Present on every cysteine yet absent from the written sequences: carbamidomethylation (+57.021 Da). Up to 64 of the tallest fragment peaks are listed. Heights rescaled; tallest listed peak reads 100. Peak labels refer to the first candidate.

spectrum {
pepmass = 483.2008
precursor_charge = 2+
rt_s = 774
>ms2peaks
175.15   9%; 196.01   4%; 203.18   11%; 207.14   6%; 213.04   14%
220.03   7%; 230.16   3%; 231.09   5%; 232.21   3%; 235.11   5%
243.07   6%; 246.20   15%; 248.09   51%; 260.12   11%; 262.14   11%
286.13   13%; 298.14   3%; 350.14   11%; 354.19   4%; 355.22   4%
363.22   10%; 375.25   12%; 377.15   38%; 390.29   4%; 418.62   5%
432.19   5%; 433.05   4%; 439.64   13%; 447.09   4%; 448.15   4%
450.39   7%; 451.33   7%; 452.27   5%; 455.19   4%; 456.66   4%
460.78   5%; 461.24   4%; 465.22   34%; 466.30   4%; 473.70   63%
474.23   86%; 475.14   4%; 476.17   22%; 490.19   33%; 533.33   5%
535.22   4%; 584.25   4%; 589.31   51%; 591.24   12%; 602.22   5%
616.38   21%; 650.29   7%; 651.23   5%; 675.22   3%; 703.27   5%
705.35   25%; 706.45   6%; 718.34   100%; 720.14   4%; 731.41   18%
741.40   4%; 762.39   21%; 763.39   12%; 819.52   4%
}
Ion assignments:
175.15  y1
220.03  a2
230.16  b2-H2O
246.20  y2
248.09  b2
286.13  y5-H2O^2
375.25  y3
377.15  b3
439.64  y7^2
474.23  precursor-H2O^2
476.17  b4
490.19  y4
589.31  y5
591.24  b5
718.34  y6
Ranked matches:
- SCEVDEAR	99%
Modified residues: only the fixed ones
Molecular formula: C36H60N12O17S
Precursor error: -5.1 ppm
Matched intensity: 52%
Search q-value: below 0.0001
Taxon: Prymnesium parvum
Residues the ladder does not order: none

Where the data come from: Taxon: Prymnesium parvum. The sample: strain: 12B1; material: lyophilized cell pellet; extract: tryptic peptides (urea/SDS lysate). Proteins were proteolysed with trypsin. These are CID spectra acquired on Orbitrap Fusion. Fragment masses are of low resolution, good to about 0.5 m/z.